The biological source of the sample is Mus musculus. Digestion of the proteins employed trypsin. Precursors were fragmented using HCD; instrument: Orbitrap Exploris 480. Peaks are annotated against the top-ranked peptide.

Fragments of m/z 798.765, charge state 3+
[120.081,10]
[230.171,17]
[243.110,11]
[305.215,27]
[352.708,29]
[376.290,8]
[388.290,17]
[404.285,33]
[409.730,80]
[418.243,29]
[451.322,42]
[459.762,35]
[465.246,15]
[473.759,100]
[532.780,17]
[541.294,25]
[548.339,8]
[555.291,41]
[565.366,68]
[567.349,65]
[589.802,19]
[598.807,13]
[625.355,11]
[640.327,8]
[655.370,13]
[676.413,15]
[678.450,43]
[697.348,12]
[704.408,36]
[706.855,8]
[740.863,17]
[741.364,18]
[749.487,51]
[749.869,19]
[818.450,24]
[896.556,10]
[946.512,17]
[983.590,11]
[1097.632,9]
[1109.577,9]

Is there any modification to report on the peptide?
Yes, modified as follows: a TMTpro tag on the N-terminus and a TMTpro tag on K15.

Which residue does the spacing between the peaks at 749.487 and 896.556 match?
A residue mass of 147.068, that of phenylalanine (F), matches the observed gap of 147.069.

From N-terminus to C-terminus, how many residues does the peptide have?
A total of 15 residues.

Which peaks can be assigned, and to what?
imm F 120.081
NQ internal 243.110
intact tag 305.215
b3^2 352.708
a1 376.290
b1 404.285
b4^2 409.730
y1 451.322
b5-NH3^2 465.246
b5^2 473.759
y2-NH3 548.339
b6^2 555.291
y2 565.366
b2 567.349
b7-H2O^2 589.802
b7^2 598.807
b8-H2O^2 640.327
a3 676.413
y3 678.450
b9-H2O^2 697.348
b3 704.408
b10-H2O^2 740.863
b10-H2O^2 13C 741.364
y4 749.487
b10^2 749.869
b4 818.450
y5 896.556
b5 946.512
y6 983.590
y7 1097.632
b6 1109.577

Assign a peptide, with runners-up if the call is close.
* [+304.2071]-VYHNQYSTNSFALNK[+304.2071] (high, 99%)

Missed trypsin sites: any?
Missed cleavages: none.

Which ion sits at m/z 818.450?
The signal at m/z 818.450 corresponds to b4, namely the first 4 residues (VYHN), charge 1+.

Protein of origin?
Bromodomain PHD finger transcription factor (Bptf, A2A654), residues 862 to 876.

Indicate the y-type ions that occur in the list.
y1, y2, y3, y4, y5, y6 and y7.